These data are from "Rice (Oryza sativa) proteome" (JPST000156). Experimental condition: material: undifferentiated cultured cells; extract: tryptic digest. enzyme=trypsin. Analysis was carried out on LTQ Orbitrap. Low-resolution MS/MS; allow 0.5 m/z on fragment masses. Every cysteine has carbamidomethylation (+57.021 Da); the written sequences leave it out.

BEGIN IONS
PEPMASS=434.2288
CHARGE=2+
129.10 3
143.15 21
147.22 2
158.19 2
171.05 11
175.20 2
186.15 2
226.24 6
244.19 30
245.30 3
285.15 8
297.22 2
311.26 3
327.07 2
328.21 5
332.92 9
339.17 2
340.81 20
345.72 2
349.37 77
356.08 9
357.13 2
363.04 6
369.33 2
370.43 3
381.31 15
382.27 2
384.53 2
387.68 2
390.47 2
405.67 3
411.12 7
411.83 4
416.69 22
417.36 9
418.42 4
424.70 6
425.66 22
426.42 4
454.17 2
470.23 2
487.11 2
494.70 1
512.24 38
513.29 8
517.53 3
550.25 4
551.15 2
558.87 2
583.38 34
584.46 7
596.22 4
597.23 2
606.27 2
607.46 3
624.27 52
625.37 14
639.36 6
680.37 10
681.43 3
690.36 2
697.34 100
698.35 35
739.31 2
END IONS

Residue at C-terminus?
K (lysine).

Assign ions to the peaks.
244.19 is y2+, 381.31 is y3+, 512.24 is y4+, 583.38 is y5+, 697.34 is y6+, 349.37 is y6++, 405.67 is y7++, 171.05 is b2+, 285.15 is b3+, 356.08 is b4+, 624.27 is b6+, 129.10 is y1-H2O+, 226.24 is y2-H2O+, 680.37 is y6-NH3+, 339.17 is b4-NH3+, 606.27 is b6-H2O+, 143.15 is a2+, 328.21 is a4+, 357.13 is b4+ iso1, 382.27 is y3+ iso1, 513.29 is y4+ iso1, 584.46 is y5+ iso1, 625.37 is b6+ iso1, 681.43 is y6-NH3+ iso1, 698.35 is y6+ iso1

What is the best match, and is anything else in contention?
* GINAMHPK (prob. 99%)

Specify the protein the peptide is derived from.
Uncharacterized protein (OsJ_26511, A3BQX7), residues 124 to 131; number of other genes with the same peptide: 3.

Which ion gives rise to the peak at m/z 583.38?
Ion y5+ is the peak at m/z 583.38: the last 5 residues (AMHPK), charge 1+.

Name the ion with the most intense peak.
Peak at m/z 697.34, assigned y6+: the last 6 residues (NAMHPK), charge 1+.